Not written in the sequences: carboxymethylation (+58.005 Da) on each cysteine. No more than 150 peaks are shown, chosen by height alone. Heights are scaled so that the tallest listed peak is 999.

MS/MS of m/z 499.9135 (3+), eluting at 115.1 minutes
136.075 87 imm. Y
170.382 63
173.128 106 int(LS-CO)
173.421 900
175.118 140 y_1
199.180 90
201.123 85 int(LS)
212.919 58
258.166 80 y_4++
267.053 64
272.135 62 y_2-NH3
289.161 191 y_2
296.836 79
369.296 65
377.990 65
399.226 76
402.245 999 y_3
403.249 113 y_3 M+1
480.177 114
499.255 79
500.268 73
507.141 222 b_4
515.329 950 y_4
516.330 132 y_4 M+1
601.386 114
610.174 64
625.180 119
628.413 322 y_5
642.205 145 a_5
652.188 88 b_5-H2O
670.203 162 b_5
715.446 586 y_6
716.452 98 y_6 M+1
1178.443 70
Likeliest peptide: CTEDYLSLILNR
Confidence: near certain, 99%
Chemical formula: C64H104N16O23S | Precursor error: +0.4 ppm | Explained intensity: 69% | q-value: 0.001 | Protein: Albumin (ALB, P02769) | Observed mass: 1496.719 Da

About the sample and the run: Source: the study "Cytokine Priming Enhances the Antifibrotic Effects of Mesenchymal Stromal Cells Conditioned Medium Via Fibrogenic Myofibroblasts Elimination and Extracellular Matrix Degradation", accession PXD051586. The sample material stems from Homo sapiens. Sample conditions: strain: adipose-derived mesenchymal stromal cells; material: conditioned medium; treatment: none (resting); extract: proteins retained on 3 kDa filter. The digestion used trypsin. Measurements were performed with Orbitrap Fusion as the instrument.